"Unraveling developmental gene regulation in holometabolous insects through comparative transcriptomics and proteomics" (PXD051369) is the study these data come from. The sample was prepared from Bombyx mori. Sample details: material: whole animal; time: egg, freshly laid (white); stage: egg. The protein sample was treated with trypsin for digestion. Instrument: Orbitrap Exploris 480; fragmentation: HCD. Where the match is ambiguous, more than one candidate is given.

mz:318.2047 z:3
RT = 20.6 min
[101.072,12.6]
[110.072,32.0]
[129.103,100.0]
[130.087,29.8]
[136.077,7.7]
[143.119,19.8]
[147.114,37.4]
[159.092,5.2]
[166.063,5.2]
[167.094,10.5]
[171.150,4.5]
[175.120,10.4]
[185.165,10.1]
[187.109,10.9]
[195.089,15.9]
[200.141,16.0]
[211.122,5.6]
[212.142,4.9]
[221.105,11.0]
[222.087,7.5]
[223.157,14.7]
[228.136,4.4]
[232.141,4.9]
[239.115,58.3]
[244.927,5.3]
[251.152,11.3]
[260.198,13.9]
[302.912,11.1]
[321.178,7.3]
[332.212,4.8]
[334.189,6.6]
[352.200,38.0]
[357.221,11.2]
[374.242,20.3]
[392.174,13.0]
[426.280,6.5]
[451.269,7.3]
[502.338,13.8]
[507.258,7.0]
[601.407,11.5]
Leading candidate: THIVKNLK
Certainty: very high
Mods: none; Calculated monoisotopic mass: 951.5866 Da; Explained intensity: 70%; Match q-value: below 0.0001
Identified fragments:
ion	m/z
imm H	110.072
y1-H2O	129.103
y1-NH3	130.087
y1	147.114
int. NL-CO	200.141
a2	211.122
b2-H2O	221.105
int. HI-CO	223.157
int. NL	228.136
b2	239.115
int. HI	251.152
y2	260.198
b3-H2O	334.189
b3	352.200
y3	374.242
y7^2	426.280
b4	451.269
y4	502.338
y5	601.407